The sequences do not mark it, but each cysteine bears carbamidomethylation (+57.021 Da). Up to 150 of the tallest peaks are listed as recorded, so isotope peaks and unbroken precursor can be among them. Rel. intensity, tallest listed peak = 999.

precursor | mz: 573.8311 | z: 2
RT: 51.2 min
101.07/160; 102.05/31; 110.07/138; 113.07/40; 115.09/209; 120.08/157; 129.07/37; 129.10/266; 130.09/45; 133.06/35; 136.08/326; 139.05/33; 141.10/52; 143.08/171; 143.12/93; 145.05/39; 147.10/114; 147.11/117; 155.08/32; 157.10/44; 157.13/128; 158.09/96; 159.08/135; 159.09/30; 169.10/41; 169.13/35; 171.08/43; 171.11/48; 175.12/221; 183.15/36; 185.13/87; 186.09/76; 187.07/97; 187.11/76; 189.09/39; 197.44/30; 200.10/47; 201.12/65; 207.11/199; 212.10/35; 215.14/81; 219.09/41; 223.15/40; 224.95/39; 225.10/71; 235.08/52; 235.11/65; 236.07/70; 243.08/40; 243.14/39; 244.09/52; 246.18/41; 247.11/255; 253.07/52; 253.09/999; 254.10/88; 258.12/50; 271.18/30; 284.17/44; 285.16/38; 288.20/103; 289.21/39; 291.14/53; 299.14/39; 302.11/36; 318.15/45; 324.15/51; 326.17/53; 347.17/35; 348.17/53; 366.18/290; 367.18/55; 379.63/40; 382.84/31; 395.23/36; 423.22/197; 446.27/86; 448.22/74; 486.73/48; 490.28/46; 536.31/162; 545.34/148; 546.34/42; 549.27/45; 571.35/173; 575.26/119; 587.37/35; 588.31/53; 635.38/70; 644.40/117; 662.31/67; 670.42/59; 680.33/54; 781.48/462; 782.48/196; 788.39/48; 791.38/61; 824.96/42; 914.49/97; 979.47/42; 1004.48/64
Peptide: DHIPPEVIVK
P(correct): 0.99
Molecular formula: C53H87N13O15
Calculated monoisotopic mass: 1145.6445 Da
Bonds covered: 6 of 9
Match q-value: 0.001
Residues the ladder does not order: D1-H2, E6-V7
Assigned peaks:
- 102.05: Imm-E
- 110.07: Imm-H
- 129.10: y1-H2O
- 130.09: y1-NH3
- 147.11: y1
- 225.10: a2
- 235.08: b2-H2O
- 246.18: y2
- 253.09: b2
- 254.10: b2 isotope
- 324.15: internal-PPE
- 326.17: internal-PEV
- 348.17: b3-H2O
- 366.18: b3
- 367.18: b3 isotope
- 423.22: internal-PPEV
- 536.31: internal-PPEVI
- 587.37: y5
- 635.38: internal-PPEVIV
- 781.48: y7
- 782.48: y7 isotope
- 788.39: b7

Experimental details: The sample material stems from Chlamydomonas reinhardtii. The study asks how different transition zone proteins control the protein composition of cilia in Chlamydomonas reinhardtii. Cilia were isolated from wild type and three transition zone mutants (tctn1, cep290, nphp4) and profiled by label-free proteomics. Recorded for this sample: strain: 21gr (CC-1690, mt+); genotype: wild type; material: cilia. The proteins had been digested by trypsin. Instrument: Q Exactive HF (fragmentation by HCD).